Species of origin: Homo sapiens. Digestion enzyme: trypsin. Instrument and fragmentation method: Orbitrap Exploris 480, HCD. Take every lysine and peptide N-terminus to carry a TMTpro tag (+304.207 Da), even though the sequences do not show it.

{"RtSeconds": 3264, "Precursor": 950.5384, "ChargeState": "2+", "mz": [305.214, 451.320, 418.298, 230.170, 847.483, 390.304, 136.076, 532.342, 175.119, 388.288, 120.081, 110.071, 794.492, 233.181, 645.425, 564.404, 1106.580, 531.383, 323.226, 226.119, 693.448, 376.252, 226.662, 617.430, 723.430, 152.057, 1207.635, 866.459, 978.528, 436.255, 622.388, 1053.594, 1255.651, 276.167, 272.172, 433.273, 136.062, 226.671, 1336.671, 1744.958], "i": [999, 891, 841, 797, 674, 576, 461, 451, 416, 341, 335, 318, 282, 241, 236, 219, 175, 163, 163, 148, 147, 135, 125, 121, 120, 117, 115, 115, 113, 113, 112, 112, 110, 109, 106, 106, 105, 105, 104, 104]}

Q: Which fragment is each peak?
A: 305.214 [tag ion]; 390.304 [a1]; 418.298 [b1]; 451.320 [y1]; 532.342 [b2]; 564.404 [y2]; 617.430 [a3]; 645.425 [b3]; 693.448 [y3]; 794.492 [y4]; 847.483 [b5]; 978.528 [b6]; 1053.594 [y6]; 1106.580 [b7]; 1207.635 [b8]; 1255.651 [y8]; 1336.671 [b9]

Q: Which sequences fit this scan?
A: INLSDMQTEIK, very strong, 99%

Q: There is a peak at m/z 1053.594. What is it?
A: The ion observed at m/z 1053.594 is y6. It represents the last 6 residues (MQTEIK), charge 1+.

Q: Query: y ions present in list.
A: y1, y2, y3, y4, y6 and y8.

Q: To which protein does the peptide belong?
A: Vesicle-trafficking protein SEC22a (SEC22A, Q96IW7), residues 136 to 146.

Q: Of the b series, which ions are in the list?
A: b1, b2, b3, b5, b6, b7, b8 and b9.